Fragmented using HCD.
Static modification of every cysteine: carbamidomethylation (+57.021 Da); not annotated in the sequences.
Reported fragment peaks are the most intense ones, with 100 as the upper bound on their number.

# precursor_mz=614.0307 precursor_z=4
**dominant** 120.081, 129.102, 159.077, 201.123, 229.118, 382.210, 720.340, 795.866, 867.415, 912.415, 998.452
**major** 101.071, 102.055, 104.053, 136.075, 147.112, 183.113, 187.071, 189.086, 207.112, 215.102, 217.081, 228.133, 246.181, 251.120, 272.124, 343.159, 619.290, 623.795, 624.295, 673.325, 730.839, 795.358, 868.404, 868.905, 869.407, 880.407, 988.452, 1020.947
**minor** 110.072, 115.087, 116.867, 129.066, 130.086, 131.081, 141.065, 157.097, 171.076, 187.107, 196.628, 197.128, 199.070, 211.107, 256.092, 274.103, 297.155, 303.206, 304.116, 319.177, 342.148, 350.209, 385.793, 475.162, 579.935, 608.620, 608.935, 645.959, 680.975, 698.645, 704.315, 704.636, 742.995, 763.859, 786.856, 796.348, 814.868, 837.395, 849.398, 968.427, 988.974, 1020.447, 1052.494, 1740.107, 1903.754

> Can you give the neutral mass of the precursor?
Using (m/z − 1.00728) × 4, the mass is 2452.094 Da.

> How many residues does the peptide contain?
23 amino acid residues.

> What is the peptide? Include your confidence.
AGVDASESFEDVGHSSDAREM[+15.9949]LK
Confidence: firm, 99%

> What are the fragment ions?
* 912.415 = y16(2+)
* 120.081 = immonium F
* 129.102 = y1-H2O
* 382.210 = y6(2+)
* 795.866 = y14(2+) 13C
* 869.407 = y15(2+) 13C
* 104.053 = immonium M
* 795.358 = y14(2+)
* 868.905 = y15(2+)
* 624.295 = y11(2+) 13C
* 623.795 = y11(2+)
* 102.055 = immonium E
* 880.407 = y16-CH4SO(2+)
* 673.325 = y12(2+)
* 147.112 = y1
* 228.133 = b3
* 1020.947 = y18(2+) 13C
* 730.839 = y13(2+)
* 272.124 = internal GVD
* 988.452 = y18-CH4SO(2+)
* 101.071 = a2
* 343.159 = b4
* 130.086 = y1-NH3
* 256.092 = internal DAS-H2O
* 968.427 = y17-NH3(2+)
* 1020.447 = y18(2+)
* 786.856 = y14-NH3(2+)
* 110.072 = immonium H
* 129.066 = b2
* 350.209 = y6-CH4SO(2+)
* 1052.494 = y9
* 704.315 = y19(3+)
* 608.620 = y16(3+)
* 274.103 = internal DAS

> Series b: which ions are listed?
b2, b3 and b4.